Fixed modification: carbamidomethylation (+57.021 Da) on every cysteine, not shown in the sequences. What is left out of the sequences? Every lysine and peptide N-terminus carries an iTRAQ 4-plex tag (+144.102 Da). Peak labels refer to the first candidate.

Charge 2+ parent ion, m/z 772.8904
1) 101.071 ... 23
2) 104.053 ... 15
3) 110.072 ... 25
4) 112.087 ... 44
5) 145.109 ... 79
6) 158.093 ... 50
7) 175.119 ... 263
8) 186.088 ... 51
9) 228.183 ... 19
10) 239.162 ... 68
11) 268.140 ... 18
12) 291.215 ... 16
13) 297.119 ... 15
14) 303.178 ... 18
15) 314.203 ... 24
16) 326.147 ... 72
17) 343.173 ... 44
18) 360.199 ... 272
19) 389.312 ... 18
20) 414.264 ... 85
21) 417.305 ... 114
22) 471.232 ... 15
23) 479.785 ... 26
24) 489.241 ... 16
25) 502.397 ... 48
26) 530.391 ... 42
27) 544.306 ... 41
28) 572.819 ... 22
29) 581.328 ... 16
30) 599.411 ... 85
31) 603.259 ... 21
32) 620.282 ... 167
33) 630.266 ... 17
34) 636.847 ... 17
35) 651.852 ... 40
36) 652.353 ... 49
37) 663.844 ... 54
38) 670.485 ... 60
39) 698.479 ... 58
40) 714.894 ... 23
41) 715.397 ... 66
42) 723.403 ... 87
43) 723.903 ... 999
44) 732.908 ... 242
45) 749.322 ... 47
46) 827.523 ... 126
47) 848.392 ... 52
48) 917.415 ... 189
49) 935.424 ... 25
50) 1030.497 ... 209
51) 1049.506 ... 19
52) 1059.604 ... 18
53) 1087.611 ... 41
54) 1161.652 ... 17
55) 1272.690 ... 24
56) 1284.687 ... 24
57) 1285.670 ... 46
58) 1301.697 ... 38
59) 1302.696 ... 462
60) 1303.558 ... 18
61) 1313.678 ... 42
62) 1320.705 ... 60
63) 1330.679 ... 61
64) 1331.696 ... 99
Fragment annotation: 101.07 imm. Q, 104.05 imm. M, 112.09 imm. R-NH3, 145.11 tag ion, 158.09 y1-NH3, 175.12 y1, 186.09 GQ internal, 303.18 y2, 343.17 y3-NH3, 360.20 y3, 389.31 a1, 414.26 b5-H3PO4++, 417.31 b1, 471.23 y4-H2O, 479.79 b6-H3PO4++, 489.24 y4, 502.40 a2, 530.39 b2, 544.31 b7-H3PO4++, 572.82 b8-H3PO4++, 599.41 b3-H3PO4, 603.26 y5-NH3, 620.28 y5, 636.85 b9-H3PO4++, 698.48 b4-H3PO4, 723.90 parent-H3PO4++, 749.32 y6, 827.52 b5-H3PO4, 848.39 y7, 917.42 y8-H3PO4, 1030.50 y9-H3PO4, 1087.61 b7-H3PO4, 1272.69 b9-H3PO4
Peptide call: KIS[+79.9663]VEMEGQR (0.99)
Error: -0.7 ppm
Matched intensity: 64%
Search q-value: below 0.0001
Species: Mus musculus
Neutral mass: 1543.766 Da
Residues whose order the peaks leave open: none

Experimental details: The sample was obtained from Mus musculus. Recorded for this sample: material: primary astrocytes; extract: singly phosphorylated peptides; fraction: 2. For digestion, trypsin was used. Mass spectrometer used: Q Exactive.